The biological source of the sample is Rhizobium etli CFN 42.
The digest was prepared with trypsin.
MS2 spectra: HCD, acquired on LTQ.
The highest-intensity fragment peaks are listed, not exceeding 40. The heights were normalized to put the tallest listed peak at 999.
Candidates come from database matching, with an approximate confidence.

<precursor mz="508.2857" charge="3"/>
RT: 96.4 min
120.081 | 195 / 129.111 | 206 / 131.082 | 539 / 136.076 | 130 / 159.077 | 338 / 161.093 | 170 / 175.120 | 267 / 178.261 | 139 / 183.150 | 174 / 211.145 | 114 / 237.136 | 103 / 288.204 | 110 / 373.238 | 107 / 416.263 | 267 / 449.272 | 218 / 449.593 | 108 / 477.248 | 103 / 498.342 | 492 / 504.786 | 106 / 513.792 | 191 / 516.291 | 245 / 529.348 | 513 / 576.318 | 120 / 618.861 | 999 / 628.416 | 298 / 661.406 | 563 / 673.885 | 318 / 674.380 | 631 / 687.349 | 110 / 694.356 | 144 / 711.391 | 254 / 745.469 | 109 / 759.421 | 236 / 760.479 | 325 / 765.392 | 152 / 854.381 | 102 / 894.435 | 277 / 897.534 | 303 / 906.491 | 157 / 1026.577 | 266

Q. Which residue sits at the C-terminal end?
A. It is arginine (R).

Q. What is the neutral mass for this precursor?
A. 1521.835 Da; that is (m/z − 1.00728) times 3.

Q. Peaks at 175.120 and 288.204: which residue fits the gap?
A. The gap equals 113.084 and corresponds to leucine or isoleucine (L/I), which has a residue mass of 113.084.

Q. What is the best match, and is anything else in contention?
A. SAQPIEHVYPLIR
Reliability: high

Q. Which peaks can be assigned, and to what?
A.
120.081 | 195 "?" / 129.111 | 206 "?" / 131.082 | 539 "a2" / 136.076 | 130 "Imm-Y" / 159.077 | 338 "b2" / 161.093 | 170 "?" / 175.120 | 267 "y1" / 178.261 | 139 "?" / 183.150 | 174 "PI-CO internal" / 211.145 | 114 "PI internal" / 237.136 | 103 "HV internal" / 288.204 | 110 "y2" / 373.238 | 107 "?" / 416.263 | 267 "?" / 449.272 | 218 "y7++" / 449.593 | 108 "?" / 477.248 | 103 "PIEH internal" / 498.342 | 492 "y4" / 504.786 | 106 "y8-H2O++" / 513.792 | 191 "y8++" / 516.291 | 245 "?" / 529.348 | 513 "?" / 576.318 | 120 "PIEHV internal" / 618.861 | 999 "y10++" / 628.416 | 298 "?" / 661.406 | 563 "y5" / 673.885 | 318 "y11-H2O++" / 674.380 | 631 "y11-NH3++" / 687.349 | 110 "?" / 694.356 | 144 "?" / 711.391 | 254 "?" / 745.469 | 109 "?" / 759.421 | 236 "?" / 760.479 | 325 "y6" / 765.392 | 152 "?" / 854.381 | 102 "?" / 894.435 | 277 "?" / 897.534 | 303 "y7" / 906.491 | 157 "?" / 1026.577 | 266 "y8"

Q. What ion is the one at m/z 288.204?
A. m/z 288.204 corresponds to y2, i.e. the last 2 residues (IR), charge 1+.